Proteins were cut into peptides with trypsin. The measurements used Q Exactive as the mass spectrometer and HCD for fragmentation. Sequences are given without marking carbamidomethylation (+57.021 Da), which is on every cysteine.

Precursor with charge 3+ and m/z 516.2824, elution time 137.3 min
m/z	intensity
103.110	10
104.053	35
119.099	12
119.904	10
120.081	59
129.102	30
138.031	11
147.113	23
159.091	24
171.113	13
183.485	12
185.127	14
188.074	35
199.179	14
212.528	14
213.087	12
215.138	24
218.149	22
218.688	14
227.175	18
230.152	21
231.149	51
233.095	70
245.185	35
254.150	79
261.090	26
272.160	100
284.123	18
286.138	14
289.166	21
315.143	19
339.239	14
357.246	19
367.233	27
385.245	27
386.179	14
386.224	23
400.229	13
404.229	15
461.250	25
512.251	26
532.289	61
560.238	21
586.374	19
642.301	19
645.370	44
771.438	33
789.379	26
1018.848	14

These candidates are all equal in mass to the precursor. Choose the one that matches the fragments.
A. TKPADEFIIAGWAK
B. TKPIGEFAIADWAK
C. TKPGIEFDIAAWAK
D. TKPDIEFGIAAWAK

A - TKPADEFIIAGWAK. b and y ions matched: 9 for A, 5 for B, 5 for C and 4 for D.

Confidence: secure, 99%
Ions assigned: [(120.081, "imm. F"), (129.102, "y1-H2O"), (147.113, "y1"), (159.091, "imm. W"), (218.149, "y2"), (230.152, "b2"), (284.123, "int. PAD"), (315.143, "int. AGW"), (386.179, "int. AGWA"), (404.229, "y3"), (461.250, "y4"), (532.289, "y5"), (560.238, "int. PADEF"), (642.301, "b6"), (645.370, "y6"), (789.379, "b7")]